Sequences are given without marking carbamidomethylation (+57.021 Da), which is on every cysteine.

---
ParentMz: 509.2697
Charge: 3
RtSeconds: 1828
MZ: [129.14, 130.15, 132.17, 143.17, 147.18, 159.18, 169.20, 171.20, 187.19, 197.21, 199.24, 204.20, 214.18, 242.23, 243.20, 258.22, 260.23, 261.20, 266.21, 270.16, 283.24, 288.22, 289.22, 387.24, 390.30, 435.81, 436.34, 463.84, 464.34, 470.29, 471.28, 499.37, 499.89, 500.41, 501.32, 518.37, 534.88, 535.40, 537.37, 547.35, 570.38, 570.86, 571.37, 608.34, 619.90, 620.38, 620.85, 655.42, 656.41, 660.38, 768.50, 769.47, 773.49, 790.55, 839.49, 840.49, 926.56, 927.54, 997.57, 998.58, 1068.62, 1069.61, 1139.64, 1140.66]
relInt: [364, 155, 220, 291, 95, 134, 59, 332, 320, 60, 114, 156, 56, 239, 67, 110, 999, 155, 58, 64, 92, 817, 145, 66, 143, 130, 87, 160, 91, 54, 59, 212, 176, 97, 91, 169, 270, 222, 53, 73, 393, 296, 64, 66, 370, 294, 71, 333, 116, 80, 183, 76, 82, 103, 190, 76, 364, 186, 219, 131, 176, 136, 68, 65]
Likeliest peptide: TWVAAASALHQWGK 0.99
PTMs: none
Elemental formula: C71H104N20O18
Bond coverage: 12 of 13
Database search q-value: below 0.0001
Species: Nitrosopumilus maritimus
Observed mass: 1524.787 Da
Peak assignments:
a2	260.23
b2	288.22
y11^2	570.38
y12^2	619.90
y8	926.56
y1-H2O	129.14
y5	655.42
y2-NH3	187.19
y10^2	534.88
y9	997.57
y9^2	499.37
y7	839.49
y8 13C	927.54
y6	768.50
y10	1068.62
y4	518.37
y8^2	463.84
y2	204.20
y3	390.30
y10 13C	1069.61
W immonium	159.18
y9 13C	998.58
y5 13C	656.41
y1	147.18
b9^2	436.34
y7 13C	840.49
y6 13C	769.47
y11	1139.64
b3	387.24
b2-H2O	270.16

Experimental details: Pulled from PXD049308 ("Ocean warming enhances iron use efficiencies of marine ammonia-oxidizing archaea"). Taxonomy: Nitrosopumilus maritimus SCM1. Sample conditions: strain: SCM1; material: whole cells; medium: trace metal clean medium with 1 mM ammonia. Enzyme used for proteolysis: trypsin. Analysis was carried out on Orbitrap Fusion. The fragment scans are low resolution (about ±0.5 m/z).